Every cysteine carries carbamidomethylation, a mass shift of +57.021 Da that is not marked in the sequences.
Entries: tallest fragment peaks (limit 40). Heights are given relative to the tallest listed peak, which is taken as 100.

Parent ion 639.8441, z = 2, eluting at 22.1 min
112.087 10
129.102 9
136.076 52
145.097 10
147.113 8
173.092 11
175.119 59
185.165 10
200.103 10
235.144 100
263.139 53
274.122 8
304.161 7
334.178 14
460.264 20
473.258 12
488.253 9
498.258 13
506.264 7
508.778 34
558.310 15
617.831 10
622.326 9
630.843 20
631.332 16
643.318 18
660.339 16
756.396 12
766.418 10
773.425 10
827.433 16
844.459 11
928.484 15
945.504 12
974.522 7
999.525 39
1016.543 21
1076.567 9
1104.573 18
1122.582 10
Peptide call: YVATAIAERER
ID confidence: firm
Elemental formula: C55H91N17O18
Calculated mass: 1277.6728 Da
Bonds covered: 9 of 10
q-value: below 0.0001
Taxon: Frankia alni
Order taken from the database: A7-E8
What each peak is:
m/z 235.144: a2
m/z 175.119: y1
m/z 263.139: b2
m/z 136.076: Y immonium
m/z 999.525: y9-NH3
m/z 508.778: y9++
m/z 1016.543: y9
m/z 460.264: y3
m/z 630.843: precursor-H2O++
m/z 643.318: y5-NH3
m/z 1104.573: b10
m/z 631.332: precursor-NH3++
m/z 827.433: y7-NH3
m/z 660.339: y5
m/z 928.484: y8-NH3
m/z 558.310: y10++
m/z 334.178: b3
m/z 945.504: y8
m/z 473.258: y8++
m/z 756.396: y6-NH3
m/z 844.459: y7
m/z 173.092: internal AT
m/z 773.425: y6
m/z 145.097: internal AT-CO
m/z 112.087: R-NH3 immonium
m/z 1076.567: a10
m/z 488.253: b5-H2O
m/z 304.161: y2
m/z 506.264: b5

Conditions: Sample origin: Frankia alni ACN14a. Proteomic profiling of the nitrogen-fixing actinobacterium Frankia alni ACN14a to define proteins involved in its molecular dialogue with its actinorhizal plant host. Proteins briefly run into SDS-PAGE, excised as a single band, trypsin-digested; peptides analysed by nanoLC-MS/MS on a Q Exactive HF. Conditions of this sample: strain: ACN14a. Proteins were proteolysed with trypsin.